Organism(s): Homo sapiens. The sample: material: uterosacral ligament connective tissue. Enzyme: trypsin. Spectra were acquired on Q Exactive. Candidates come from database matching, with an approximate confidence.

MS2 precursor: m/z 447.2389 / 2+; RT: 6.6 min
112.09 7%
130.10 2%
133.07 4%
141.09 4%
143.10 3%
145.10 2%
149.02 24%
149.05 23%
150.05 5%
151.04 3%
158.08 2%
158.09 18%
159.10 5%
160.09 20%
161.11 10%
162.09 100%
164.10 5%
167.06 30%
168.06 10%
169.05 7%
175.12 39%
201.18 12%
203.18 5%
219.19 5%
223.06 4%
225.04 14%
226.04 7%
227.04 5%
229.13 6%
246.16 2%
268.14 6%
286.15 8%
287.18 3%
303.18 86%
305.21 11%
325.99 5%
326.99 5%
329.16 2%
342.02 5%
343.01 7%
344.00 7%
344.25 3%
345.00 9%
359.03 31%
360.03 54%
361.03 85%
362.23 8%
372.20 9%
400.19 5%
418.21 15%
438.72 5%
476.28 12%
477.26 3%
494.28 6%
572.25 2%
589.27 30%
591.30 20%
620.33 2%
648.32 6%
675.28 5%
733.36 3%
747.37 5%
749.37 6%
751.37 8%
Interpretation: (itraq8)-GGGDGAR
Conf.: strong
Modified residues: an iTRAQ 8-plex tag on the N-terminus
Molecular formula: C28[13C]7H60N13[15N]O13
Theoretical neutral mass: 892.4669 Da
Matched intensity: 29%
Cleavages seen: 5 of 6
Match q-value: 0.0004
Neutral mass: 892.463 Da
Order taken from the database: none
Annotated peaks:
175.12	y1
246.16	y2
303.18	y3
418.21	y4
362.23	b1
476.28	b3
591.30	b4
648.32	b5
158.09	y1-NH3
229.13	y2-NH3
286.15	y3-NH3
400.19	y4-H2O
620.33	a5
438.72	precursor-NH3^2
112.09	imm R-NH3
305.21	tag ion